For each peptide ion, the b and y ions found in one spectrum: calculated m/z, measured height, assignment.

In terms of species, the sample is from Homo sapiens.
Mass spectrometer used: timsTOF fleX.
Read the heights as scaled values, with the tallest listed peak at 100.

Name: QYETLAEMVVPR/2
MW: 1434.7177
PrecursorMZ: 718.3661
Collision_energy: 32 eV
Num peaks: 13
272.172 82 y2
371.240 16 y3
421.172 54 b3
470.309 100 y4
522.219 59 b4
601.349 57 y5
635.304 48 b5
730.392 38 y6
801.429 27 y7
835.383 22 b7
914.513 54 y8
1015.560 31 y9
1144.603 32 y10

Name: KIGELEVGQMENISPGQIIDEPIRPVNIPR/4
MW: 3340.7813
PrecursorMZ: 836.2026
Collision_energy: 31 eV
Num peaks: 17
428.250 58 b4
541.334 43 b5
543.287 88 b10 2+
607.808 63 b11 2+
664.829 100 b12 2+
670.377 58 b6
709.909 33 y12 2+
721.371 85 b13 2+
764.887 59 b14 2+
766.451 52 y13 2+
769.445 65 b7
826.467 65 b8
907.518 77 y16 2+
951.034 48 y17 2+
954.525 28 b9
1064.597 31 y19 2+
1214.609 43 b11

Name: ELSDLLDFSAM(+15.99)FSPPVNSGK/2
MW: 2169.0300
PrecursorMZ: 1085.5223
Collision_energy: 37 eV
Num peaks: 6
445.193 100 b4
558.277 52 b5
786.388 48 b7
1020.488 81 b9
1091.526 83 b10
1238.561 59 b11

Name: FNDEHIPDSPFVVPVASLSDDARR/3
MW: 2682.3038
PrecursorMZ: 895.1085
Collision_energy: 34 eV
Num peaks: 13
506.188 51 b4
517.284 31 y4
576.751 57 b10 2+
643.247 30 b5
699.820 39 b12 2+
756.331 62 b6
832.427 7 y7
858.457 71 y16 2+
882.933 40 b16 2+
964.497 100 y18 2+
968.411 26 b8
990.496 35 y9
1021.039 44 y19 2+

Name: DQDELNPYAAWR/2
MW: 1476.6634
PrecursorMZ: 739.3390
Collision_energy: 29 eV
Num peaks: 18
244.093 49 b2
359.120 74 b3
361.198 25 y2
432.235 81 y3
488.162 61 b4
503.272 59 y4
601.246 65 b5
666.336 28 y5
715.289 39 b6
763.389 100 y6
812.342 35 b7
877.432 46 y7
975.405 38 b8
990.516 61 y8
1046.443 37 b9
1117.480 17 b10
1119.558 27 y9
1234.585 32 y10